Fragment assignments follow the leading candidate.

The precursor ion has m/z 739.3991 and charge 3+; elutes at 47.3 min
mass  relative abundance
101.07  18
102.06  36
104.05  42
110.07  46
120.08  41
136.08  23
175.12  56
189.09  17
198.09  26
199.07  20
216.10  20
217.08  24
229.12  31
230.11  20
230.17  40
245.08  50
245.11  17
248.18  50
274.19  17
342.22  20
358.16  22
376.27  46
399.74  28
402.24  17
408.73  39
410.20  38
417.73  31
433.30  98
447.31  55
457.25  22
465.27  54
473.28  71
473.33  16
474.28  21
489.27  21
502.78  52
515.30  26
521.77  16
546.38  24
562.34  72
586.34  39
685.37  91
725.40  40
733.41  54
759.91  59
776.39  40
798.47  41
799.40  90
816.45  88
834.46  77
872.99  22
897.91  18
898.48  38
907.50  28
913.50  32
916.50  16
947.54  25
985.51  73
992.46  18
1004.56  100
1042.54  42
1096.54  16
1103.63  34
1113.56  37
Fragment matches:
- y1+ +R, 175.12
- y2+ +V, 274.19
- y3+ +Q, 402.24
- y4+ +A, 473.28
- y7+ +NPD, 799.40
- y8+ +V, 898.48
- y9+ +S, 985.51
- y10+ +Q, 1113.56
- b3+ +(tmt)-GIN(deam), 515.30
- b4+ +A, 586.34
- b5+ +F, 733.41
- b6+ +T, 834.46
- b7+ +L, 947.54
- b8+ +G, 1004.56
- b9+ +V, 1103.63
- y10-NH3+, 1096.54
- b6-H2O+, 816.45
- immonium Q, 101.07
- immonium F, 120.08
- intact tag, 230.17
Best candidate: (tmt)-GIN(deam)AFTLGVQSVNPDAQVR
Confidence: probable
Molecular formula: C94[13C]4H159N26[15N]O31
Calculated mass: 2215.1800 Da
Error: -2.0 ppm
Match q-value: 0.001
Protein match: BMP family ABC transporter substrate-binding protein (DQK91_01575, A0A6P1ZQ49)
Location: 166-184
Taxon: Oceanidesulfovibrio marinus

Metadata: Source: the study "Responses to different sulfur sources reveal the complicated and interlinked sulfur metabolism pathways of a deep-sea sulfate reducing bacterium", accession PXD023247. The sample material stems from Oceanidesulfovibrio marinus. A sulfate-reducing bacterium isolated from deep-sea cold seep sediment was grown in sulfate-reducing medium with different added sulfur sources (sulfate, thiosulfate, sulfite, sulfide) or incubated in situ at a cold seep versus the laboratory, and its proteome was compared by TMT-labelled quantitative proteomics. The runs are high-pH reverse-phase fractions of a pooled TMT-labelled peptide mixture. Proteins were digested with trypsin. Spectra were recorded on Q Exactive Plus using HCD fragmentation.